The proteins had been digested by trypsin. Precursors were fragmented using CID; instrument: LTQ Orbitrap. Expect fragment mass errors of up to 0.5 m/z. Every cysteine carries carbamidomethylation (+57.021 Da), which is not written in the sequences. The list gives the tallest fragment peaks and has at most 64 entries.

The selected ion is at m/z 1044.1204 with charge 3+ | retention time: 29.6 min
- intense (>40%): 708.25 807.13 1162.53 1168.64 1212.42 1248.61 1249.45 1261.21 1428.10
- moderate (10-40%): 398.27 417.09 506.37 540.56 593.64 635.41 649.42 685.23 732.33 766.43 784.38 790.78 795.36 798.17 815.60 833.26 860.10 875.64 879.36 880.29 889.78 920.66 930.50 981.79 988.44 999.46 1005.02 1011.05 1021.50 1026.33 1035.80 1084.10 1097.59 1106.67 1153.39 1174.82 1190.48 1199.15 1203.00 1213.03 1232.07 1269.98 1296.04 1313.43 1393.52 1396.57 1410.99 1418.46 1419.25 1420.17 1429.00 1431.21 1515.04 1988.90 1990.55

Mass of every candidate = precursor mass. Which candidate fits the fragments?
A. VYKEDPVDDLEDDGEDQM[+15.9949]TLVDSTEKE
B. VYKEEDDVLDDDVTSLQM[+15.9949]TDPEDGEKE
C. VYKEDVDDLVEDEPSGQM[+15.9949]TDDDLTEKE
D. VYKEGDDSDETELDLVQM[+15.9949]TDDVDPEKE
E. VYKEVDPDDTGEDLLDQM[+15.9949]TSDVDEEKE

A, that is, VYKEDPVDDLEDDGEDQM[+15.9949]TLVDSTEKE.

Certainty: confident, 99%
Peak identities: 1212.42 is b21++, 708.25 is y6+, 1428.10 is b25++, 1162.53 is b20++, 807.13 is y7+, 1248.61 is y22++, 1168.64 is y10+, 1269.98 is b22++, 1021.50 is y9+, 1418.46 is b12+, 1035.80 is y18++, 920.66 is y8+, 1203.00 is b21-H2O++, 1153.39 is b20-H2O++, 981.79 is b17++, 635.41 is b5+, 1313.43 is b23++, 1084.10 is y19-H2O++, 506.37 is y4+, 1393.52 is y12-H2O+, 732.33 is b6+